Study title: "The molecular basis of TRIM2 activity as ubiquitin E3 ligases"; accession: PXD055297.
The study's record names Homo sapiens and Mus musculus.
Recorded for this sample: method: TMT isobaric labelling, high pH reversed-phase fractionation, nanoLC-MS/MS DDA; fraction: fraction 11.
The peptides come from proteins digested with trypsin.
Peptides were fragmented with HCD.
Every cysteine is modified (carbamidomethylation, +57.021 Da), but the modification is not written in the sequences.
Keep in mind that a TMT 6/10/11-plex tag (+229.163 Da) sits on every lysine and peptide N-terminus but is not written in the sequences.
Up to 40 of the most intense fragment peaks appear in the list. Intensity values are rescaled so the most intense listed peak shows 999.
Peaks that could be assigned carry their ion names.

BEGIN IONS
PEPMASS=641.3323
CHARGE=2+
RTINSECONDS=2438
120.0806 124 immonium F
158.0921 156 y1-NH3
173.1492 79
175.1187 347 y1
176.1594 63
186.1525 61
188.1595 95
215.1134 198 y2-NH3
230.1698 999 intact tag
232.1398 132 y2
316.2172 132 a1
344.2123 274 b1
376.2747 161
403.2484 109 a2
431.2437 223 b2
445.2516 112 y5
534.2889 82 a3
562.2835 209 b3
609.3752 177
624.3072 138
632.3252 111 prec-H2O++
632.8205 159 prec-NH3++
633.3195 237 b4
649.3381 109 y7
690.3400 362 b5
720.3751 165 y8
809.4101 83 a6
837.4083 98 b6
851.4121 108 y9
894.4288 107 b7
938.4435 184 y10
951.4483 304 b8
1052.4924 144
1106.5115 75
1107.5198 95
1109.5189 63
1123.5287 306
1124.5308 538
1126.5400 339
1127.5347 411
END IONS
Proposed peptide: NSMAGFGGVGR
Reliability: firm, 99%
Alternative assignments: none
Mods: only the fixed ones
Chemical formula: C51[13C]4H89N16[15N]O16S
Theoretical neutral mass: 1280.6498 Da
Intensity explained: 65%
Backbone bonds with an ion: 10 of 10
Source protein: Myelin expression factor 2 (Myef2, Q8C854)
Precursor neutral mass: 1280.650 Da
Cleavage: one end was not made by the enzyme
Residues the ladder does not order: none